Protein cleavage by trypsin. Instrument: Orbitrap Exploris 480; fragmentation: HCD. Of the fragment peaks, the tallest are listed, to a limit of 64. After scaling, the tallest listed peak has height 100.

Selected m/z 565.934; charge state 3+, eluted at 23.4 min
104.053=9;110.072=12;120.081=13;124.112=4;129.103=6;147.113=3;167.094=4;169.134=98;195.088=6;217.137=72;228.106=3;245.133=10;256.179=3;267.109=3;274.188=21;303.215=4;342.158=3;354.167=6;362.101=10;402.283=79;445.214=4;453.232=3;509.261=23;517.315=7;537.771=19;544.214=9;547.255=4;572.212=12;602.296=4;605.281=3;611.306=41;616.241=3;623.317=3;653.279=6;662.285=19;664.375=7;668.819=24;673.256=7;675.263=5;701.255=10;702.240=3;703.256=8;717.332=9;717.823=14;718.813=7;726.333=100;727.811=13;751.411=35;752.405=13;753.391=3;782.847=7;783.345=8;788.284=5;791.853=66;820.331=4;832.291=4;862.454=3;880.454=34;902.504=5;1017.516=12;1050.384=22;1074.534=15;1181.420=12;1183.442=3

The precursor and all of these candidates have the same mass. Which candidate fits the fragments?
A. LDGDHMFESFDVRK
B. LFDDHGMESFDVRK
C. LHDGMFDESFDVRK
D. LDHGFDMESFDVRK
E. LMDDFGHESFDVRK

LMDDFGHESFDVRK, choice E.

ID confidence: 99%
Peak annotations:
| m/z | ion |
|---|---|
| 104.053 | imm. M |
| 110.072 | imm. H |
| 120.081 | imm. F |
| 129.103 | y1-18 |
| 147.113 | y1 |
| 167.094 | internal-GH-28 |
| 195.088 | internal-GH |
| 217.137 | a2 |
| 245.133 | b2 |
| 256.179 | internal-VR |
| 267.109 | internal-HE |
| 303.215 | y2 |
| 342.158 | internal-FGH |
| 362.101 | internal-MDD |
| 402.283 | y3 |
| 509.261 | y8^2 |
| 517.315 | y4 |
| 537.771 | y9^2 |
| 602.296 | y10-18^2 |
| 611.306 | y10^2 |
| 664.375 | y5 |
| 668.819 | y11^2 |
| 717.332 | y12-18^2 |
| 717.823 | y12-17^2 |
| 726.333 | y12^2 |
| 751.411 | y6 |
| 782.847 | y13-18^2 |
| 783.345 | y13-17^2 |
| 791.853 | y13^2 |
| 880.454 | y7 |
| 1017.516 | y8 |
| 1074.534 | y9 |